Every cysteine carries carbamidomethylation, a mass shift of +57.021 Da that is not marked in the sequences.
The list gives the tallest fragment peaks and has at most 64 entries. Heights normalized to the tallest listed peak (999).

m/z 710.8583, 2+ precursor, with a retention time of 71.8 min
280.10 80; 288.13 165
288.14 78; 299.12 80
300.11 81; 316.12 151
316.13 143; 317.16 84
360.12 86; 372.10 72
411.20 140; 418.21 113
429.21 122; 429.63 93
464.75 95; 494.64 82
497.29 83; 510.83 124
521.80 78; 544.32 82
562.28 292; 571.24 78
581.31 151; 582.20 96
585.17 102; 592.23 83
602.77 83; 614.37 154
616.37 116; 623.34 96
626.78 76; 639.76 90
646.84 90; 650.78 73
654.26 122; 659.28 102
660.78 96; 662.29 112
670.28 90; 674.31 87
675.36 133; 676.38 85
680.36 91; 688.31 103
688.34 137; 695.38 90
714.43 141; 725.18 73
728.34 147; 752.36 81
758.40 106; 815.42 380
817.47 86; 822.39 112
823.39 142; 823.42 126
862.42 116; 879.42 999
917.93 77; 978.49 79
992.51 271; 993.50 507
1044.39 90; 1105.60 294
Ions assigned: 562.28 y6 | 675.36 y7 | 822.39 y8 | 879.42 y9 | 992.51 y10 | 1105.60 y11 | 316.13 b2 | 429.21 b3 | 758.40 y8-CH4SO | 815.42 y9-CH4SO | 411.20 b3-H2O | 581.31 b5-H2O | 728.34 b6-H2O | 288.13 a2
First choice: EWLLGM[Oxidation]LGAESAK
Certainty: 99%
Chemical formula: C63H101N15O20S
Theoretical neutral mass: 1419.7068 Da
Precursor mass error: -3.3 ppm
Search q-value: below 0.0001
Precursor neutral mass: 1419.702 Da
Residues the ladder does not order: E1-W2, G8-K13

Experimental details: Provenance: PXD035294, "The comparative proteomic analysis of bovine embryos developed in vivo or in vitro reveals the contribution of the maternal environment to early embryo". Taxon: Bos taurus. The protease here was trypsin. The instrument used was timsTOF.